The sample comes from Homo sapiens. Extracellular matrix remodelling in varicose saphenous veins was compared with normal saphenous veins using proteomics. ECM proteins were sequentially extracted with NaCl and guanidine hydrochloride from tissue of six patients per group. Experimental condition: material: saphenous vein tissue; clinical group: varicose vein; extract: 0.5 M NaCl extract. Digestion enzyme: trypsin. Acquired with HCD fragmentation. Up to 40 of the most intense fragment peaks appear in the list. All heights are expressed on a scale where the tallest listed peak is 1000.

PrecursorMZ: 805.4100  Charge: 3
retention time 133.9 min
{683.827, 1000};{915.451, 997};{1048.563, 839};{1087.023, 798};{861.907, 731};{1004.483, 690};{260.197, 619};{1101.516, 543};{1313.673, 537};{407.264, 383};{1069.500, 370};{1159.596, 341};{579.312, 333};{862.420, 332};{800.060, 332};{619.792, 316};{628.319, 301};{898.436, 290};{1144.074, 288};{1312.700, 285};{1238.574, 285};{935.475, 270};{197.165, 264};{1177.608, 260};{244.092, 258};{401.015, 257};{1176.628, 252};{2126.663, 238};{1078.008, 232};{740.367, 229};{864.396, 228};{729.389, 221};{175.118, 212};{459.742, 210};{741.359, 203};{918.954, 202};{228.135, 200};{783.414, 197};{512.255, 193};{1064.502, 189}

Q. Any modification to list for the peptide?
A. Yes. What should be reported: deamidation on N17.

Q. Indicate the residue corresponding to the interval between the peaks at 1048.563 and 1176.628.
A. Observed difference: 128.065. Matching residue: glutamine (Q). Residue mass: 128.059.

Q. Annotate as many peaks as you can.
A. 228.135: internal IN, 244.092: internal NE, 260.197: y2, 407.264: y3, 579.312: y5, 619.792: b10(2+), 683.827: b11(2+), 740.367: b12(2+), 783.414: b7-18, 861.907: b14(2+), 862.420: y14-18(2+), 898.436: b8-17, 915.451: b8, 935.475: y8, 1004.483: b17(2+), 1048.563: y9, 1069.500: b18-17(2+), 1078.008: b18(2+), 1087.023: y18(2+), 1101.516: b9, 1159.596: y10-17, 1176.628: y10, 1238.574: b10, 1313.673: y11

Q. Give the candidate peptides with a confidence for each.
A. KINESTQNWHQLENIGN(deam)FIK (prob. 0.99)

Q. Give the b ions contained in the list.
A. b8, b9, b10, b11, b12, b14, b17 and b18.

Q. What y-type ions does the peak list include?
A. y2, y3, y5, y8, y9, y10, y11 and y18.

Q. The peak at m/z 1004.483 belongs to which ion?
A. m/z 1004.483 is due to b17(2+), that is, the first 17 residues (KINESTQNWHQLENIGN), charge 2+.

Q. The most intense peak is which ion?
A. m/z: 683.827 | Ion: b11(2+) | Description: the first 11 residues (KINESTQNWHQ), charge 2+